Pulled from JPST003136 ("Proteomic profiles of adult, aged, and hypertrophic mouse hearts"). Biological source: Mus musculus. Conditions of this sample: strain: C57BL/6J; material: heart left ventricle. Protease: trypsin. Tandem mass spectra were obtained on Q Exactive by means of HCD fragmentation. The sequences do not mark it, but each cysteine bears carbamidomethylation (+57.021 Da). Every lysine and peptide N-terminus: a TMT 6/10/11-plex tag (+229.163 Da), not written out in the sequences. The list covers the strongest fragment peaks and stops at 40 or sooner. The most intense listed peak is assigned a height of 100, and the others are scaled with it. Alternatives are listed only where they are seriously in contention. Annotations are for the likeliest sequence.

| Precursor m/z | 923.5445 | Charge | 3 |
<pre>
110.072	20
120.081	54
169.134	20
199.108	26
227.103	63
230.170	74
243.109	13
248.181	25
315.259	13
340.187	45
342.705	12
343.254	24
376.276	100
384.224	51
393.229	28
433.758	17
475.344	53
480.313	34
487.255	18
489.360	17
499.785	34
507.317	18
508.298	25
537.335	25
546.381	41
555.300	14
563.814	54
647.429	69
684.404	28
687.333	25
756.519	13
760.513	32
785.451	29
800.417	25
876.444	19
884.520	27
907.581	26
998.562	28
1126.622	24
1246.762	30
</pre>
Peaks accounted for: [(376.276, "y1"), (475.344, "y2"), (546.381, "y3"), (647.429, "y4"), (760.513, "y5"), (907.581, "y6"), (1246.762, "y9"), (343.254, "b1"), (480.313, "b2"), (537.335, "b3"), (684.404, "b4"), (342.705, "b4^2+"), (785.451, "b5"), (393.229, "b5^2+"), (884.520, "b6"), (998.562, "b7"), (499.785, "b7^2+"), (1126.622, "b8"), (563.814, "b8^2+"), (384.224, "b5-H2O^2+"), (433.758, "b6-H2O^2+"), (555.300, "b8-NH3^2+"), (315.259, "a1"), (199.108, "int TP"), (227.103, "int PE"), (243.109, "int NQ"), (340.187, "int PEL"), (487.255, "int PELF"), (110.072, "imm(H)"), (120.081, "imm(F)"), (230.170, "cleaved tag")]
Candidate: IHGFTVNQVTPVPELFLTAVK
Estimated confidence: 0.99
PTMs: only the fixed ones | Formula: C125[13C]8H212N28[15N]2O33 | Calculated mass: 2767.6042 Da | Precursor mass error: +2.7 ppm | Explained intensity: 86% | Cleavages seen: 15 of 20 | Residues whose order the peaks leave open: V9-V12, P13-L15